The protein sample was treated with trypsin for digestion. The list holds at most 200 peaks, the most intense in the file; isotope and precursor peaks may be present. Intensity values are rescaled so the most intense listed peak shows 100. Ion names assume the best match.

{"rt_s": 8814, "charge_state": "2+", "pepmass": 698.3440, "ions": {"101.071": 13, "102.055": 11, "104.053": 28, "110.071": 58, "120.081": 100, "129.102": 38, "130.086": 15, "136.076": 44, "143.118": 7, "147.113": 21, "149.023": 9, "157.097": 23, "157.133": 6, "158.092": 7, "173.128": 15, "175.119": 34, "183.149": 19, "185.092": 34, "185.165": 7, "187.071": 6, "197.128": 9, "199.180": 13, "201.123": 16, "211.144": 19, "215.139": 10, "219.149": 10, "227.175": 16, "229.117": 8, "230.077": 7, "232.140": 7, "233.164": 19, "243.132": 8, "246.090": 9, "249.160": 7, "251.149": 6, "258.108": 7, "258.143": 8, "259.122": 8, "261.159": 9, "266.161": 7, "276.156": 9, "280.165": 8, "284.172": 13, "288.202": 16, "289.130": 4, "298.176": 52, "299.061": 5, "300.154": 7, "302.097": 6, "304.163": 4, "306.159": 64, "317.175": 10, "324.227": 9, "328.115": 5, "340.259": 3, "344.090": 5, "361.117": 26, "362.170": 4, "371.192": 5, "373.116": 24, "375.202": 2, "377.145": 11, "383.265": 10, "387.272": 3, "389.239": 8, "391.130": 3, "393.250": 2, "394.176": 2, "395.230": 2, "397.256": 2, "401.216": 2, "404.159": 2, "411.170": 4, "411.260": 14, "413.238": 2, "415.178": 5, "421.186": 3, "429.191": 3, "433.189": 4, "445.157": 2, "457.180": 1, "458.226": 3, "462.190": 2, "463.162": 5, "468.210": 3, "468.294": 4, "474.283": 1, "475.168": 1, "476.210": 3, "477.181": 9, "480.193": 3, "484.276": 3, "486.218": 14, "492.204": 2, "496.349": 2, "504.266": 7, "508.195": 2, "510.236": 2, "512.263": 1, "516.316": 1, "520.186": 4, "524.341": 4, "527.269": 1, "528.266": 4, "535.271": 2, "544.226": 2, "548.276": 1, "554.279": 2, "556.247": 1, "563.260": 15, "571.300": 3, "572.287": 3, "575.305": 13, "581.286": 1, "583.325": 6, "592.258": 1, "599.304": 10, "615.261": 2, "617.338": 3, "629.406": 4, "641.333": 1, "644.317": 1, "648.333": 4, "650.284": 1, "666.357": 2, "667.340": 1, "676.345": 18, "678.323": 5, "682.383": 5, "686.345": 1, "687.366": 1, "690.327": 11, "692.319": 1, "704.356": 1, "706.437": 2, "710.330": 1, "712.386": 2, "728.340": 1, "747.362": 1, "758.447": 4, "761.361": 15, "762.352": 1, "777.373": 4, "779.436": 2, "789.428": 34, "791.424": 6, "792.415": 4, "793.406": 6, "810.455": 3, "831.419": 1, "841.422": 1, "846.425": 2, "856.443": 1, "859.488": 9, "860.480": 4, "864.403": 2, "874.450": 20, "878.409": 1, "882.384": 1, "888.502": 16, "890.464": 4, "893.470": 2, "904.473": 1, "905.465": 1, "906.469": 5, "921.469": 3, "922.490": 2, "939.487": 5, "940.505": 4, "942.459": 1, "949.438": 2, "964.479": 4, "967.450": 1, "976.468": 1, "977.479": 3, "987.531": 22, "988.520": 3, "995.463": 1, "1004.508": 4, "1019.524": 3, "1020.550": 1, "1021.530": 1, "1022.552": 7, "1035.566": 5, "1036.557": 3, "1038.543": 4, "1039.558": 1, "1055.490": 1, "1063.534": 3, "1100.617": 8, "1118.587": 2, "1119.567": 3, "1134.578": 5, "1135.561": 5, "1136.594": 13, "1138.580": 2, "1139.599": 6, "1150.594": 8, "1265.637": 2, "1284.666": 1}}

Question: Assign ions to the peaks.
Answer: 175.119 -> y1+, 306.159 -> y2+, 421.186 -> y3+, 563.260 -> y5+, 676.345 -> y6+, 789.428 -> y7+, 888.502 -> y8+, 1035.566 -> y9+, 1150.594 -> y10+, 246.090 -> b2+, 361.117 -> b3+, 158.092 -> y1-NH3+, 289.130 -> y2-NH3+, 404.159 -> y3-NH3+, 344.090 -> b3-NH3+, 258.108 -> int(AAD), 362.170 -> int(DFV), 371.192 -> int(LAAD), 377.145 -> int(NDF), 476.210 -> int(NDFV), 104.053 -> immonium M, 120.081 -> immonium F

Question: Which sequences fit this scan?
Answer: MNDFVLLAADMR
Assignment confidence: 99%

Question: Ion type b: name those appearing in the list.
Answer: b2 and b3.

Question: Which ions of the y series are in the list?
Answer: y1, y2, y3, y5, y6, y7, y8, y9 and y10.

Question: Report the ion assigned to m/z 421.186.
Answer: The ion at m/z 421.186 is y3+, corresponding to the last 3 residues (DMR), charge 1+.

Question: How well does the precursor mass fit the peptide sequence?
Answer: m/z (calc) = 698.3416; error = +3.4 ppm.